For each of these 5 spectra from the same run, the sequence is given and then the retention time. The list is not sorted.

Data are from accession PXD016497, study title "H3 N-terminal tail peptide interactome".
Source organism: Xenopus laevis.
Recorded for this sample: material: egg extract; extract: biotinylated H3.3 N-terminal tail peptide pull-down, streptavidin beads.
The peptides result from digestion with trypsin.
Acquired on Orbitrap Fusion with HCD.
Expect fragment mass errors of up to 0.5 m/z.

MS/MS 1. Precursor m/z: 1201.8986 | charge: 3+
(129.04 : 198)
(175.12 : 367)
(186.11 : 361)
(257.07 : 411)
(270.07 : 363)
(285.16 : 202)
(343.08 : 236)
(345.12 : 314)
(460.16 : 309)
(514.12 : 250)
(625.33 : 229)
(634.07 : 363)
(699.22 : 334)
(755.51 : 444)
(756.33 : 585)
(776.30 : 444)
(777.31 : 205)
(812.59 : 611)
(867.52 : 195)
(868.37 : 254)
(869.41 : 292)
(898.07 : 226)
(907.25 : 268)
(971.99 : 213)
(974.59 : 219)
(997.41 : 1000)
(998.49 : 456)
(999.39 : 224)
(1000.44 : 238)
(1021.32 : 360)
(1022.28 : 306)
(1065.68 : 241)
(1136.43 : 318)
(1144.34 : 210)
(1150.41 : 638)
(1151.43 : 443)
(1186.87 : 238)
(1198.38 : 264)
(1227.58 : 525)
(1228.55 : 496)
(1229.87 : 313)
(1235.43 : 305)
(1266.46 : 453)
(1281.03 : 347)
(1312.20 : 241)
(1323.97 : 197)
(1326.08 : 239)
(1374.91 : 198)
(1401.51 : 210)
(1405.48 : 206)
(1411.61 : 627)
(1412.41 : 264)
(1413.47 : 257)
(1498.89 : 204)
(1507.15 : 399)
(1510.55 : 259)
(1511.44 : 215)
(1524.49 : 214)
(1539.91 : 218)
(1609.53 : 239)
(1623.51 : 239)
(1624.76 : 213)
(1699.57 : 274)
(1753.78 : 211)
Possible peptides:
1. GGAVAADGRIEPGDMLLQVNDINFENMSNDDAVR (confidence 99%)
Fragment matches: 997.41 is b11, 1150.41 is y10, 1411.61 is y12, 812.59 is b17^2, 756.33 is b16^2, 998.49 is b11 iso1, 1266.46 is b14, 776.30 is y7, 257.07 is y2-17 or a4, 175.12 is y1, 634.07 is b14^2, 186.11 is b3, 1021.32 is y9, 699.22 is b15^2, 345.12 is y3, 460.16 is y4, 907.25 is y8, 1412.41 is y12 iso1, 1510.55 is b16, 868.37 is b10, 514.12 is a7, 1623.51 is b17, 1511.44 is b16 iso1, 1524.49 is y13, 1753.78 is y15, 777.31 is y7 iso1, 285.16 is b4, 867.52 is b18-18^2
Recorded at 93.2 min

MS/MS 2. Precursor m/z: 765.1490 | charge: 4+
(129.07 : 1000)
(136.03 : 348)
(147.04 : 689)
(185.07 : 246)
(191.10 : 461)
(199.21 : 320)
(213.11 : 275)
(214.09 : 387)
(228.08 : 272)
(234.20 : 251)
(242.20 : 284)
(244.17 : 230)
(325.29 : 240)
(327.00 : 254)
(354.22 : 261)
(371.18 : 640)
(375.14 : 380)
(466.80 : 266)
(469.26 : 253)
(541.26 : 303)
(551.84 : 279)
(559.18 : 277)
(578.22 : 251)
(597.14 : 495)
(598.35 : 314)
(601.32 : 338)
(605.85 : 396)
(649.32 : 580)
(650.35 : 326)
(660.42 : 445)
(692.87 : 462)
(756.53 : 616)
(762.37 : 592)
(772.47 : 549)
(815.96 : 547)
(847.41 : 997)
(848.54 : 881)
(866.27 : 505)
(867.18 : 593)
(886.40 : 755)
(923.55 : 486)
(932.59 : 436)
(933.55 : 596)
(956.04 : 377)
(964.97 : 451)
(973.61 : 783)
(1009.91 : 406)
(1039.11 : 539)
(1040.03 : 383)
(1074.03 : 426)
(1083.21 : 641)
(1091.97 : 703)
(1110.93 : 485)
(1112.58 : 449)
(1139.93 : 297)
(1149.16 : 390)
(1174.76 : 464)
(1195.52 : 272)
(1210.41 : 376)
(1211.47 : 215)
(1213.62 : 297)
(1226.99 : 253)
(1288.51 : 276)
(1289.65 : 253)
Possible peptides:
1. KIEPELESDATITSHDGSTNGLINFIKK (confidence 99%)
Fragment matches: 129.07 is y1-18, 973.61 is y18^2, 1091.97 is b21^2, 147.04 is y1, 371.18 is b3, 762.37 is y6, 649.32 is y5, 772.47 is y14^2, 815.96 is y15^2, 866.27 is y16^2, 597.14 is b5, 1174.76 is y22^2, 1112.58 is b10, 932.59 is y8, 214.09 is a2, 956.04 is b18^2, 650.35 is y5 iso1, 1139.93 is b22-17^2 or b22-18^2, 1213.62 is b11, 242.20 is b2, 1195.52 is b11-18, 466.80 is y8^2, 354.22 is b3-17, 578.22 is y16^3, 325.29 is y5^2
Recorded at 57.6 min

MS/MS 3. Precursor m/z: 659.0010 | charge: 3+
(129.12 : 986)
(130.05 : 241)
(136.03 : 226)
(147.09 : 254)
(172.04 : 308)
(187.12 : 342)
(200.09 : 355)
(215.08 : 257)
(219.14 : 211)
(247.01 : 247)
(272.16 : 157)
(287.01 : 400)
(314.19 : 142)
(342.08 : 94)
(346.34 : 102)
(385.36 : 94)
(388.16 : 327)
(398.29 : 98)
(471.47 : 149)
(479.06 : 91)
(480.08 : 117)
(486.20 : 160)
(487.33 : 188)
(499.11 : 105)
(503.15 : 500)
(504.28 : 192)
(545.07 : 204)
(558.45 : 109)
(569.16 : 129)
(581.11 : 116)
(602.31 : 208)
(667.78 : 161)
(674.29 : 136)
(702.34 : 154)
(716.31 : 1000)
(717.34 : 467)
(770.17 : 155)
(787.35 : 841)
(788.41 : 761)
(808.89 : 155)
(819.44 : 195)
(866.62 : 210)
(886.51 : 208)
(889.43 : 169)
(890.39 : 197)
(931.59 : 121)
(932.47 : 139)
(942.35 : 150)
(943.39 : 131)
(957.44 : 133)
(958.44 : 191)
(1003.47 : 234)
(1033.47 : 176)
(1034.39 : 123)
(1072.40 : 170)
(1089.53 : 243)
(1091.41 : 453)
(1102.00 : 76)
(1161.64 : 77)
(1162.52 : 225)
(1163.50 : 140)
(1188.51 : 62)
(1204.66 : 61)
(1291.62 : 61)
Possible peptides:
1. NGDLDAVKEFVAGGVDVNR (confidence 99%)
Fragment matches: 716.31 is y7, 787.35 is y8, 503.15 is y4, 717.34 is y7 iso1, 287.01 is b3, 388.16 is y3, 172.04 is b2, 1089.53 is b10, 1162.52 is y11, 602.31 is y5, 886.51 is y9, 545.07 is b10^2, 504.28 is y4 iso1, 1033.47 is y10, 1072.40 is b10-17, 486.20 is y4-17, 942.35 is b9, 1163.50 is y11 iso1, 569.16 is b6-17, 1034.39 is y10 iso1, 1188.51 is b11
Recorded at 71.6 min

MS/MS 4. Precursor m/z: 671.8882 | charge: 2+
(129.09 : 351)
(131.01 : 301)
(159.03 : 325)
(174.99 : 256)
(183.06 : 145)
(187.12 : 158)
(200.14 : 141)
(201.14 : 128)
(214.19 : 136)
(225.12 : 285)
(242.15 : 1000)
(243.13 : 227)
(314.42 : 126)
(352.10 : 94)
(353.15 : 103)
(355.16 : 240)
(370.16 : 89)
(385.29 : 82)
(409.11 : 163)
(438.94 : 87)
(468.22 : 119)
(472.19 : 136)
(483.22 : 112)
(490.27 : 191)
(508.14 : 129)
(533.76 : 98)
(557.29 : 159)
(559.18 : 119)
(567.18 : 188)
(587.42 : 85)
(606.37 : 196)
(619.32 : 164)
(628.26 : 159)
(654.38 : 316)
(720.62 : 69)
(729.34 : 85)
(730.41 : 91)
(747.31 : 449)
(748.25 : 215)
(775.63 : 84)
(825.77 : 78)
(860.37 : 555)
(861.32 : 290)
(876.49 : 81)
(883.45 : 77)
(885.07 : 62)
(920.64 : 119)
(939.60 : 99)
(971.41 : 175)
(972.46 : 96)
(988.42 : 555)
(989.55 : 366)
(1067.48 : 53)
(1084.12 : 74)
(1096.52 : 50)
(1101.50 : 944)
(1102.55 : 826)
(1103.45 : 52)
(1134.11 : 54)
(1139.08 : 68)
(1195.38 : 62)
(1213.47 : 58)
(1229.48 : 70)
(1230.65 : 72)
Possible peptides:
1. IQLQIQETLTR (confidence 99%)
Fragment matches: 242.15 is b2, 1101.50 is y9, 1102.55 is y9 iso1, 988.42 is y8, 860.37 is y7, 747.31 is y6, 989.55 is y8 iso1, 861.32 is y7 iso1, 225.12 is b2-17, 174.99 is y1, 355.16 is b3, 748.25 is y6 iso1, 606.37 is y10-18^2, 490.27 is y4, 971.41 is y8-17, 619.32 is y5, 472.19 is y4-18, 214.19 is a2, 483.22 is b4, 972.46 is y8-17 iso1, 729.34 is y6-18, 1229.48 is y10, 1067.48 is b9
Recorded at 54.4 min

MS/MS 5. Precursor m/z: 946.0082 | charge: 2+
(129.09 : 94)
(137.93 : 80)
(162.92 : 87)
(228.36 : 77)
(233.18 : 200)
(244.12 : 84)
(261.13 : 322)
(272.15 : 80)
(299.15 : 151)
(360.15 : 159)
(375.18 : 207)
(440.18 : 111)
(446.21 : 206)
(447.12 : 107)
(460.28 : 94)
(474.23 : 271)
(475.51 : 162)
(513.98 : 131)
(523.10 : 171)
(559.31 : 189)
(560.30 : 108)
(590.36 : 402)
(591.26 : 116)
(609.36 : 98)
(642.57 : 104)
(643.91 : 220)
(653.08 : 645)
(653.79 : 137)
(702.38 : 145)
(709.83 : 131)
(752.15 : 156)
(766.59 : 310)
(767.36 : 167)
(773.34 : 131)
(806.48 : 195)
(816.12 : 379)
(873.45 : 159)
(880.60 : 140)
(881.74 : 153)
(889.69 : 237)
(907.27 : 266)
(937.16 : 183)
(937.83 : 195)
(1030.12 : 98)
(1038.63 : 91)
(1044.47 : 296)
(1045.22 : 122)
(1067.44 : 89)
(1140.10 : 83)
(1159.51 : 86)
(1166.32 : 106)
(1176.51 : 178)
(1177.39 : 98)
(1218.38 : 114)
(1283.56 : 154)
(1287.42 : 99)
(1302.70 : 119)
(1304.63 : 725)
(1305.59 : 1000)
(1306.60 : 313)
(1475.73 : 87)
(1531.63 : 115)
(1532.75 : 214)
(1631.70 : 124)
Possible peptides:
1. IFVGGLPYHTTDSSLRK (confidence 99%)
Fragment matches: 1304.63 is y11, 653.08 is y11^2, 590.36 is y5, 816.12 is y15^2, 261.13 is b2, 766.59 is y14^2, 1044.47 is y9, 474.23 is b5, 889.69 is y16^2, 643.91 is y11-18^2, 446.21 is a5, 233.18 is a2, 806.48 is y7, 559.31 is a6, 937.16 is p-18^2, 360.15 is b3, 1283.56 is b12-18, 880.60 is y16-18^2, 709.83 is y12^2, 591.26 is y5 iso1, 1531.63 is y14, 129.09 is y1-18, 1067.44 is b10-18, 1475.73 is b14
Recorded at 37.3 min